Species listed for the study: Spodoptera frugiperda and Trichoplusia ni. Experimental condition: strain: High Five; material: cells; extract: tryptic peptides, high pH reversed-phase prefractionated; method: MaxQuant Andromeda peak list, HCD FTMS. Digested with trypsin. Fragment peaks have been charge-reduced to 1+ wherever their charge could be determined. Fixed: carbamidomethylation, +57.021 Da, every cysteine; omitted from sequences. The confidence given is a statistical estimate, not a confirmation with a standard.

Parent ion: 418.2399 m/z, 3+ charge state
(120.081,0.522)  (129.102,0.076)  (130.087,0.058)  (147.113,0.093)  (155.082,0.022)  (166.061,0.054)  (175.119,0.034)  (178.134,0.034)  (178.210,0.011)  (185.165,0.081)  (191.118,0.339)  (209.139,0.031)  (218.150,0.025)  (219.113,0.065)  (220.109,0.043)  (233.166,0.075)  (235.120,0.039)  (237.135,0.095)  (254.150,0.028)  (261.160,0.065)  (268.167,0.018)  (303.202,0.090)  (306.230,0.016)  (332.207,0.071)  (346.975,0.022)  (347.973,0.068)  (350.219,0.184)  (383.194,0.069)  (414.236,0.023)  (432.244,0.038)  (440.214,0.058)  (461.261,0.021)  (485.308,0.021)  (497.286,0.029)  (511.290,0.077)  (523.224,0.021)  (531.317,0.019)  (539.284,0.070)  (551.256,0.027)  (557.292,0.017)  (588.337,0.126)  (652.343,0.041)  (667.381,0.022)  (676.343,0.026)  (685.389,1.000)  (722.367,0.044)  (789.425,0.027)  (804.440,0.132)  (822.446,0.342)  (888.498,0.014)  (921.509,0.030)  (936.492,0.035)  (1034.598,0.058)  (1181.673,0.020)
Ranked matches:
1. AFLVHPGVEGVK (prob. 0.99)
Modified residues: none
Matched intensity: 82%
Cleavages seen: 10 of 11
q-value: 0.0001
Source protein: Acyl-CoA dehydrogenase family member 9, mitochondrial (LOC113505582, A0A7E5WTM1)
Protein positions: 250-261
Species: Trichoplusia ni
Neutral mass: 1251.698 Da
Explained peaks: 120.08 immonium F, 129.10 y1-H2O+, 130.09 y1-NH3+, 147.11 y1+, 155.08 PG internal, 191.12 a2+, 209.14 VH-CO internal, 219.11 b2+, 233.17 FL-CO internal, 235.12 HP internal, 237.14 VH internal, 254.15 PGV internal, 261.16 FL internal, 303.20 y3+, 350.22 LVH internal, 383.19 PGVE internal, 414.24 y4-H2O+, 432.24 y4+, 440.21 PGVEG internal, 461.26 y9++, 497.29 FLVH internal, 531.32 y5+, 539.28 PGVEGV internal, 588.34 y6+, 667.38 y7-H2O+, 685.39 y7+, 804.44 y8-H2O+, 822.45 y8+, 921.51 y9+, 1034.60 y10+, 1181.67 y11+